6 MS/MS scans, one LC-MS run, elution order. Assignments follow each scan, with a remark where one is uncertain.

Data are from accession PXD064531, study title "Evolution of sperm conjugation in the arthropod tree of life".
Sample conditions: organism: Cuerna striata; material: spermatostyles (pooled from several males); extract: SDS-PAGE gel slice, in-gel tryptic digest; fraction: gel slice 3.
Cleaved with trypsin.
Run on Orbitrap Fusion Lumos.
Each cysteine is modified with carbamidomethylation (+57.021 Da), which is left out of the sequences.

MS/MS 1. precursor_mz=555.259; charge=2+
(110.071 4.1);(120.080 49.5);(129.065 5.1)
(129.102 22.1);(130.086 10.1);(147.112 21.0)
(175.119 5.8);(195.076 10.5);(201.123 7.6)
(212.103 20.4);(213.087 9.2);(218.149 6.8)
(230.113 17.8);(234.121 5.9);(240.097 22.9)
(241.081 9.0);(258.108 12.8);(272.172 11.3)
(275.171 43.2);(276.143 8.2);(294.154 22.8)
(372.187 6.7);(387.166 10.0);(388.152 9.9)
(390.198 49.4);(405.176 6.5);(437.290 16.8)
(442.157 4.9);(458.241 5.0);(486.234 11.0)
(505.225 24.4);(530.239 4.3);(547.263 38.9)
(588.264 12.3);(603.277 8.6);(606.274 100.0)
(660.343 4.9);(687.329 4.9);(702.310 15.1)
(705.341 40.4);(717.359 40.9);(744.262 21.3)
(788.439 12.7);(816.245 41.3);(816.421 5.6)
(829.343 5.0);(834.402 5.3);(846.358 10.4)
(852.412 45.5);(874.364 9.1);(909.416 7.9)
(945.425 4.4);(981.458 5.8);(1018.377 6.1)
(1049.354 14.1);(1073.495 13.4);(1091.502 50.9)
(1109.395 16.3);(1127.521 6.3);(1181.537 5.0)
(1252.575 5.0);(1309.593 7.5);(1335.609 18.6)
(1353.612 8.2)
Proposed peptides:
- QEFVTDN(deam)GAK: almost certain, 99%
Modified residues: deamidation on N7
Monoisotopic mass: 1108.5037 Da
Peak labels:
(110.071 4.1) (?);(120.080 49.5) (immonium F);(129.065 5.1) (GA internal)
(129.102 22.1) (y1-H2O);(130.086 10.1) (y1-NH3);(147.112 21.0) (y1)
(175.119 5.8) (?);(195.076 10.5) (?);(201.123 7.6) (y2-NH3)
(212.103 20.4) (?);(213.087 9.2) (?);(218.149 6.8) (y2)
(230.113 17.8) (a2);(234.121 5.9) (?);(240.097 22.9) (b2-H2O)
(241.081 9.0) (b2-NH3);(258.108 12.8) (b2);(272.172 11.3) (?)
(275.171 43.2) (y3);(276.143 8.2) (?);(294.154 22.8) (?)
(372.187 6.7) (y4-H2O);(387.166 10.0) (b3-H2O);(388.152 9.9) (b3-NH3)
(390.198 49.4) (y4);(405.176 6.5) (b3);(437.290 16.8) (?)
(442.157 4.9) (?);(458.241 5.0) (?);(486.234 11.0) (b4-H2O)
(505.225 24.4) (y5);(530.239 4.3) (?);(547.263 38.9) (?)
(588.264 12.3) (b5-NH3);(603.277 8.6) (?);(606.274 100.0) (y6)
(660.343 4.9) (?);(687.329 4.9) (y7-H2O);(702.310 15.1) (b6-H2O)
(705.341 40.4) (y7);(717.359 40.9) (?);(744.262 21.3) (?)
(788.439 12.7) (?);(816.245 41.3) (?);(816.421 5.6) (?)
(829.343 5.0) (?);(834.402 5.3) (y8-H2O);(846.358 10.4) (?)
(852.412 45.5) (y8);(874.364 9.1) (b8-H2O);(909.416 7.9) (?)
(945.425 4.4) (?);(981.458 5.8) (y9);(1018.377 6.1) (?)
(1049.354 14.1) (?);(1073.495 13.4) (?);(1091.502 50.9) (?)
(1109.395 16.3) (?);(1127.521 6.3) (?);(1181.537 5.0) (?)
(1252.575 5.0) (?);(1309.593 7.5) (?);(1335.609 18.6) (?)
(1353.612 8.2) (?)

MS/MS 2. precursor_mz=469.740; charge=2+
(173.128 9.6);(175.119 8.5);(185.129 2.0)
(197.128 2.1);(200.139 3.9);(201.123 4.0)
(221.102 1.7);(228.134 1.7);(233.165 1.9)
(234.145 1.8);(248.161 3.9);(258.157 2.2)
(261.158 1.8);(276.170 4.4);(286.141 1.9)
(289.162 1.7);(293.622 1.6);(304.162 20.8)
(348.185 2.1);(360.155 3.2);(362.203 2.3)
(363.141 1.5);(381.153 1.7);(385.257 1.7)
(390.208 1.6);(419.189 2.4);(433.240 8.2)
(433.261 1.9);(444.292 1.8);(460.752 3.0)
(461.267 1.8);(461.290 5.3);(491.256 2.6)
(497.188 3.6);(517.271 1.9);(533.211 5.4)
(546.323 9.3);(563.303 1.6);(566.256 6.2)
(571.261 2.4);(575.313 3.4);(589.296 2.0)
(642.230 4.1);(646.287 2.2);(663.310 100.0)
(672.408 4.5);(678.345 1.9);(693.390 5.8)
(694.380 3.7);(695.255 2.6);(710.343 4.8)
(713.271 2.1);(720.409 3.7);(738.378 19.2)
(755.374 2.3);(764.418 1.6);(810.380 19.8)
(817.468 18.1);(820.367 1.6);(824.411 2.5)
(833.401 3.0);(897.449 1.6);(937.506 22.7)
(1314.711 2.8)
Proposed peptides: no confident match

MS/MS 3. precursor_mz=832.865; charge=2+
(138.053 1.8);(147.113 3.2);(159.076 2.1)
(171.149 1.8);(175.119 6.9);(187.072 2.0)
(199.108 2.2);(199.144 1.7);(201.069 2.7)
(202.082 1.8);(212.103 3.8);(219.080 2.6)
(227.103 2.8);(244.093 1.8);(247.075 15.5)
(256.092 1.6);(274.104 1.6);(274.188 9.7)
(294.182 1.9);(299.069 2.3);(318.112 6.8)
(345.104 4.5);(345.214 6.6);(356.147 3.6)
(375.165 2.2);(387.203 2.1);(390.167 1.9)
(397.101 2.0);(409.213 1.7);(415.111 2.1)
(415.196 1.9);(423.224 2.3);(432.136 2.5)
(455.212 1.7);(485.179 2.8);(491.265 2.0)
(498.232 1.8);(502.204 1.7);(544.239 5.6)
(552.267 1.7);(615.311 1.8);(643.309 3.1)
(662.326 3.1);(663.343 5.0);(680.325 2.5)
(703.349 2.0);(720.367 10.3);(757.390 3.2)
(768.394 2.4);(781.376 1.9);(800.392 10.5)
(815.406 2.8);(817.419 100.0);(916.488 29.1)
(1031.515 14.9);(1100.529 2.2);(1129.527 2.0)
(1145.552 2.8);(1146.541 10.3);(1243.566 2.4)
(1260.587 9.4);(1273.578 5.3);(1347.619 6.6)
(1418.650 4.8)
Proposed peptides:
- MDASNN(deam)DVPGPYEVR: highly likely, 95%
Modified residues: deamidation on N6
Monoisotopic mass: 1663.7148 Da
Peak labels:
(138.053 1.8) (?);(147.113 3.2) (?);(159.076 2.1) (AS internal)
(171.149 1.8) (?);(175.119 6.9) (y1);(187.072 2.0) (DA internal)
(199.108 2.2) (?);(199.144 1.7) (?);(201.069 2.7) (?)
(202.082 1.8) (SN internal);(212.103 3.8) (?);(219.080 2.6) (a2)
(227.103 2.8) (?);(244.093 1.8) (?);(247.075 15.5) (b2)
(256.092 1.6) (DAS-H2O internal);(274.104 1.6) (DAS internal);(274.188 9.7) (y2)
(294.182 1.9) (?);(299.069 2.3) (?);(318.112 6.8) (b3)
(345.104 4.5) (NN(deam)D internal);(345.214 6.6) (?);(356.147 3.6) (?)
(375.165 2.2) (?);(387.203 2.1) (?);(390.167 1.9) (PYE internal)
(397.101 2.0) (?);(409.213 1.7) (y7(2+));(415.111 2.1) (?)
(415.196 1.9) (PGPY internal);(423.224 2.3) (?);(432.136 2.5) (SNN(deam)D internal)
(455.212 1.7) (?);(485.179 2.8) (?);(491.265 2.0) (?)
(498.232 1.8) (?);(502.204 1.7) (?);(544.239 5.6) (PGPYE internal)
(552.267 1.7) (?);(615.311 1.8) (?);(643.309 3.1) (PGPYEV internal)
(662.326 3.1) (?);(663.343 5.0) (y5);(680.325 2.5) (?)
(703.349 2.0) (?);(720.367 10.3) (y6);(757.390 3.2) (?)
(768.394 2.4) (?);(781.376 1.9) (?);(800.392 10.5) (y7-NH3)
(815.406 2.8) (?);(817.419 100.0) (y7);(916.488 29.1) (y8)
(1031.515 14.9) (y9);(1100.529 2.2) (?);(1129.527 2.0) (?)
(1145.552 2.8) (?);(1146.541 10.3) (y10);(1243.566 2.4) (y11-NH3)
(1260.587 9.4) (y11);(1273.578 5.3) (?);(1347.619 6.6) (y12)
(1418.650 4.8) (y13)

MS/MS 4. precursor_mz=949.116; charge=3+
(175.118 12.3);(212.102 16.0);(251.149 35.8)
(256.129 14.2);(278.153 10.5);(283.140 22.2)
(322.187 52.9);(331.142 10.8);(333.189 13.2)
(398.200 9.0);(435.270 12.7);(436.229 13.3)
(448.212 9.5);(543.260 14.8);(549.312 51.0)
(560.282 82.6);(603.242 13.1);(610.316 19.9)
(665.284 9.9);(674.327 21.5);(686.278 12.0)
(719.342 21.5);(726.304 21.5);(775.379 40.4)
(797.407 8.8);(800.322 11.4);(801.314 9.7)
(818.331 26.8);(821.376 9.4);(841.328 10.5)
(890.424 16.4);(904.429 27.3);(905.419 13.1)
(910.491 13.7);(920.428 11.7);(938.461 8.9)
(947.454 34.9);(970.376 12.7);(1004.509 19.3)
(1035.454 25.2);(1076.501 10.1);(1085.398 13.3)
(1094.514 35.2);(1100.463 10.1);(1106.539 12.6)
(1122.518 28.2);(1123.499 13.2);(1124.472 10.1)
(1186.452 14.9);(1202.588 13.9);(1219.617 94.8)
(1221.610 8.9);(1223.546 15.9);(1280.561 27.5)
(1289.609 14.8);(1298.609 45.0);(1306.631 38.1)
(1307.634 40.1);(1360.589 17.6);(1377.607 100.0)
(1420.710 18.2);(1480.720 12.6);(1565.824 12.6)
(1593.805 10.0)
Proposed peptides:
- LHAINPEN(deam)GFFGVAPGTSMETNPNAMK: almost certain, 98%
Modified residues: deamidation on N8
Monoisotopic mass: 2844.3211 Da
Peak labels:
(175.118 12.3) (?);(212.102 16.0) (NP internal);(251.149 35.8) (b2)
(256.129 14.2) (PGT internal);(278.153 10.5) (y2);(283.140 22.2) (PNA internal)
(322.187 52.9) (b3);(331.142 10.8) (?);(333.189 13.2) (?)
(398.200 9.0) (?);(435.270 12.7) (b4);(436.229 13.3) (HAIN internal)
(448.212 9.5) (?);(543.260 14.8) (y5-NH3);(549.312 51.0) (b5)
(560.282 82.6) (y5);(603.242 13.1) (PGTSME internal);(610.316 19.9) (?)
(665.284 9.9) (?);(674.327 21.5) (y6);(686.278 12.0) (?)
(719.342 21.5) (?);(726.304 21.5) (?);(775.379 40.4) (y7)
(797.407 8.8) (?);(800.322 11.4) (?);(801.314 9.7) (?)
(818.331 26.8) (?);(821.376 9.4) (?);(841.328 10.5) (?)
(890.424 16.4) (b8);(904.429 27.3) (y8);(905.419 13.1) (?)
(910.491 13.7) (?);(920.428 11.7) (?);(938.461 8.9) (?)
(947.454 34.9) (b9);(970.376 12.7) (?);(1004.509 19.3) (?)
(1035.454 25.2) (y9);(1076.501 10.1) (b10-H2O);(1085.398 13.3) (?)
(1094.514 35.2) (b10);(1100.463 10.1) (?);(1106.539 12.6) (?)
(1122.518 28.2) (?);(1123.499 13.2) (?);(1124.472 10.1) (?)
(1186.452 14.9) (?);(1202.588 13.9) (?);(1219.617 94.8) (?)
(1221.610 8.9) (?);(1223.546 15.9) (y11);(1280.561 27.5) (y12)
(1289.609 14.8) (?);(1298.609 45.0) (b12);(1306.631 38.1) (?)
(1307.634 40.1) (?);(1360.589 17.6) (y13-NH3);(1377.607 100.0) (y13)
(1420.710 18.2) (?);(1480.720 12.6) (?);(1565.824 12.6) (?)
(1593.805 10.0) (?)

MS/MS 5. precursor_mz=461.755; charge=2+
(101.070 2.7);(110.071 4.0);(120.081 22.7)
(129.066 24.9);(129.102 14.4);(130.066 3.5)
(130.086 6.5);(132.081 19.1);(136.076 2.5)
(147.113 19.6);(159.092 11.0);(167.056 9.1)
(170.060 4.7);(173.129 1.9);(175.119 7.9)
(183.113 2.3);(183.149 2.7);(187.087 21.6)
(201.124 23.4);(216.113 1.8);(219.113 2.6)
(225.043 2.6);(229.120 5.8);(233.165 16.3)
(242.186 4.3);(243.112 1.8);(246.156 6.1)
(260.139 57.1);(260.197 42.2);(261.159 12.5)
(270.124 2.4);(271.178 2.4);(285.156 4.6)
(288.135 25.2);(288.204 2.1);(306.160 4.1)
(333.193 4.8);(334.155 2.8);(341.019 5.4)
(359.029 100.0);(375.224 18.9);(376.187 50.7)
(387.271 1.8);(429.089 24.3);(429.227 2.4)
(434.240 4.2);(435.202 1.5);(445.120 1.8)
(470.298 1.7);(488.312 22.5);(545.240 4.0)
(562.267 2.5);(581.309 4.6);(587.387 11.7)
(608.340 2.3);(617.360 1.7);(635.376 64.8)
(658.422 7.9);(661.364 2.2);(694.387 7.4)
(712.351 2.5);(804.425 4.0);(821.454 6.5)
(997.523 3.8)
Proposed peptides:
- TWFLDLK: almost certain, 99%
Modified residues: none
Monoisotopic mass: 921.4960 Da
From protein: Hydroxysteroid dehydrogenase-like protein 2 (g.34319, A0A1B6GCD4)
Peak labels:
(101.070 2.7) (?);(110.071 4.0) (?);(120.081 22.7) (immonium F)
(129.066 24.9) (?);(129.102 14.4) (y1-H2O);(130.066 3.5) (?)
(130.086 6.5) (y1-NH3);(132.081 19.1) (?);(136.076 2.5) (?)
(147.113 19.6) (y1);(159.092 11.0) (immonium W);(167.056 9.1) (?)
(170.060 4.7) (?);(173.129 1.9) (?);(175.119 7.9) (?)
(183.113 2.3) (?);(183.149 2.7) (?);(187.087 21.6) (?)
(201.124 23.4) (LD-CO internal);(216.113 1.8) (?);(219.113 2.6) (?)
(225.043 2.6) (?);(229.120 5.8) (LD internal);(233.165 16.3) (FL-CO internal)
(242.186 4.3) (y2-H2O);(243.112 1.8) (?);(246.156 6.1) (?)
(260.139 57.1) (a2);(260.197 42.2) (y2);(261.159 12.5) (FL internal)
(270.124 2.4) (b2-H2O);(271.178 2.4) (?);(285.156 4.6) (?)
(288.135 25.2) (b2);(288.204 2.1) (?);(306.160 4.1) (WF-CO internal)
(333.193 4.8) (?);(334.155 2.8) (WF internal);(341.019 5.4) (?)
(359.029 100.0) (?);(375.224 18.9) (y3);(376.187 50.7) (FLD internal)
(387.271 1.8) (?);(429.089 24.3) (?);(429.227 2.4) (?)
(434.240 4.2) (?);(435.202 1.5) (b3);(445.120 1.8) (?)
(470.298 1.7) (y4-H2O);(488.312 22.5) (y4);(545.240 4.0) (?)
(562.267 2.5) (WFLD internal);(581.309 4.6) (?);(587.387 11.7) (?)
(608.340 2.3) (?);(617.360 1.7) (y5-H2O);(635.376 64.8) (y5)
(658.422 7.9) (?);(661.364 2.2) (?);(694.387 7.4) (?)
(712.351 2.5) (?);(804.425 4.0) (y6-NH3);(821.454 6.5) (y6)
(997.523 3.8) (?)

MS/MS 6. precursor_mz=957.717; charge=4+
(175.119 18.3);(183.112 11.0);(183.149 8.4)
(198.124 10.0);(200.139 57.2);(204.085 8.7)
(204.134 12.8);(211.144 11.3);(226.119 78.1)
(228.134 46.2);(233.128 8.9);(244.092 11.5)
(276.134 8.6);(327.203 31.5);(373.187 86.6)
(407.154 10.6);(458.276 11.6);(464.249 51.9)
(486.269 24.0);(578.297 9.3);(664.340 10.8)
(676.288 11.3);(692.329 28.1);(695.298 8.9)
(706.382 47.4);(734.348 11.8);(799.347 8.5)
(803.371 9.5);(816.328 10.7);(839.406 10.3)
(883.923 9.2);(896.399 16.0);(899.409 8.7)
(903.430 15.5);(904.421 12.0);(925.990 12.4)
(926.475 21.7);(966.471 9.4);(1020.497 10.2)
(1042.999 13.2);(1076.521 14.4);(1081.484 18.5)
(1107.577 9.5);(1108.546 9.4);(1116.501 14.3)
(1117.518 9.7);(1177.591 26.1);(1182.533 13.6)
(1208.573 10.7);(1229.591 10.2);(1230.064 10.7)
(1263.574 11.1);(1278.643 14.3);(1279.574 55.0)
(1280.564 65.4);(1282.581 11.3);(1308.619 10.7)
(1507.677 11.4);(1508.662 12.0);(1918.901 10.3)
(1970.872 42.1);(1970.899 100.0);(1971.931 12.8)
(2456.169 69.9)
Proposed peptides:
- NIVYSSSSTVYGIPQFLPLTENHPTGQGCTNPYGK with an M+1 precursor: highly likely, 90%
Modified residues: only the fixed ones
Monoisotopic mass: 3825.8308 Da
From protein: UDP-glucose 4-epimerase (g.22505, A0A1B6FBE9)
Peak labels:
(175.119 18.3) (?);(183.112 11.0) (?);(183.149 8.4) (?)
(198.124 10.0) (?);(200.139 57.2) (a2);(204.085 8.7) (?)
(204.134 12.8) (y2);(211.144 11.3) (?);(226.119 78.1) (?)
(228.134 46.2) (b2);(233.128 8.9) (?);(244.092 11.5) (?)
(276.134 8.6) (?);(327.203 31.5) (b3);(373.187 86.6) (PQF internal)
(407.154 10.6) (?);(458.276 11.6) (?);(464.249 51.9) (y4)
(486.269 24.0) (IPQF internal);(578.297 9.3) (y5);(664.340 10.8) (b6)
(676.288 11.3) (?);(692.329 28.1) (?);(695.298 8.9) (?)
(706.382 47.4) (?);(734.348 11.8) (b7-NH3);(799.347 8.5) (?)
(803.371 9.5) (?);(816.328 10.7) (?);(839.406 10.3) (?)
(883.923 9.2) (?);(896.399 16.0) (y8);(899.409 8.7) (?)
(903.430 15.5) (?);(904.421 12.0) (?);(925.990 12.4) (?)
(926.475 21.7) (?);(966.471 9.4) (?);(1020.497 10.2) (b10-H2O)
(1042.999 13.2) (?);(1076.521 14.4) (?);(1081.484 18.5) (y10)
(1107.577 9.5) (?);(1108.546 9.4) (?);(1116.501 14.3) (?)
(1117.518 9.7) (?);(1177.591 26.1) (?);(1182.533 13.6) (y11)
(1208.573 10.7) (?);(1229.591 10.2) (?);(1230.064 10.7) (?)
(1263.574 11.1) (?);(1278.643 14.3) (?);(1279.574 55.0) (y12)
(1280.564 65.4) (?);(1282.581 11.3) (?);(1308.619 10.7) (?)
(1507.677 11.4) (?);(1508.662 12.0) (?);(1918.901 10.3) (?)
(1970.872 42.1) (?);(1970.899 100.0) (y18);(1971.931 12.8) (?)
(2456.169 69.9) (y22)